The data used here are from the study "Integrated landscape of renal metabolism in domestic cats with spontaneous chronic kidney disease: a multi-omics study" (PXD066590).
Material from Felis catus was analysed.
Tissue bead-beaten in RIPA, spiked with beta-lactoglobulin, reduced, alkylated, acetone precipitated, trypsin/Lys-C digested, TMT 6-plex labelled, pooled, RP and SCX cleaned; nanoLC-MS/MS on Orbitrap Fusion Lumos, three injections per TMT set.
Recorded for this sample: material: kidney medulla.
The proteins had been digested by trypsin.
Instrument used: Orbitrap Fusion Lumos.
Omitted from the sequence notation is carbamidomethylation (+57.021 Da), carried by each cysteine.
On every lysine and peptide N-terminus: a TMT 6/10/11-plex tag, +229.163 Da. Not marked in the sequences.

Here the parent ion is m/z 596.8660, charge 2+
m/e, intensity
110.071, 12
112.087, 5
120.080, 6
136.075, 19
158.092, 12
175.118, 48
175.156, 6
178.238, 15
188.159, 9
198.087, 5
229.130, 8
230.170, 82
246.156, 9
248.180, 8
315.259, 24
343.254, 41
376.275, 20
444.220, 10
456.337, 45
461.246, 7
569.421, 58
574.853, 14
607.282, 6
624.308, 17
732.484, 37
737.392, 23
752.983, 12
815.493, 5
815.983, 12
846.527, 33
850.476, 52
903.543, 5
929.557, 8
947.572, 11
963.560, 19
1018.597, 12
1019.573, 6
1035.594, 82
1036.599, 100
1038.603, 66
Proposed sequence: LLIYNTAR (99%)
Formula: C52[13C]4H94N13[15N]O14
Monoisotopic mass: 1191.7178 Da
Mass error: -0.3 ppm
Observed mass: 1191.717 Da
Order not fixed by the main ion series: none
Fragment annotation:
y1 175.118
y2 246.156
y4 461.246
y5 624.308
y6 737.392
y7 850.476
b1 343.254
b2 456.337
b3 569.421
b4 732.484
b5 846.527
b6 947.572
y1-NH3 158.092
y2-NH3 229.130
y4-NH3 444.220
y5-NH3 607.282
b6-H2O 929.557
a1 315.259
imm R-NH3 112.087
imm Y 136.075
intact tag 230.170